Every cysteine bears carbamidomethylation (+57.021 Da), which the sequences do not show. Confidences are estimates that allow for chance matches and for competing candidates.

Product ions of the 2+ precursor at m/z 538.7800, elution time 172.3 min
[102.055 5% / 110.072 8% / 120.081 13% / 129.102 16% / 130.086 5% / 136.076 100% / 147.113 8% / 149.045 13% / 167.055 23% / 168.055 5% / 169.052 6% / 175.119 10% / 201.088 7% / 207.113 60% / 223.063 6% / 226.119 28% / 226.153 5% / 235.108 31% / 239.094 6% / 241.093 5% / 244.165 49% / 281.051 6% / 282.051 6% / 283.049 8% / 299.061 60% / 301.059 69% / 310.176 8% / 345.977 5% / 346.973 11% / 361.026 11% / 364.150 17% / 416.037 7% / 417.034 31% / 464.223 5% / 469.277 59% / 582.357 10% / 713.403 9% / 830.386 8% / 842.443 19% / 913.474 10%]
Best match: YAEMIPQPK (0.90)
Modifications: none | Formula: C49H77N11O14S | Mass error: +7.6 ppm | Share of listed intensity explained: 57% | Protein's organism: Homo sapiens | Observed mass: 1075.545 Da | Order not fixed by the main ion series: P6-Q7
Assignments: {"Y immonium": 136.08, "a2+": 207.11, "y4+": 469.28, "y2+": 244.17, "b2+": 235.11, "internal PQ": 226.12, "y7+": 842.44, "b3+": 364.15, "y1-H2O+": 129.10, "y8+": 913.47, "y5+": 582.36, "y6+": 713.40, "y1+": 147.11, "internal AE": 201.09, "y1-NH3+": 130.09, "y2-H2O+": 226.15, "E immonium": 102.06}

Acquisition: The sample under study is from Homo sapiens. The sample: material: ejaculated spermatozoa. Proteins were cut into peptides with trypsin. Which fragmentation method? HCD.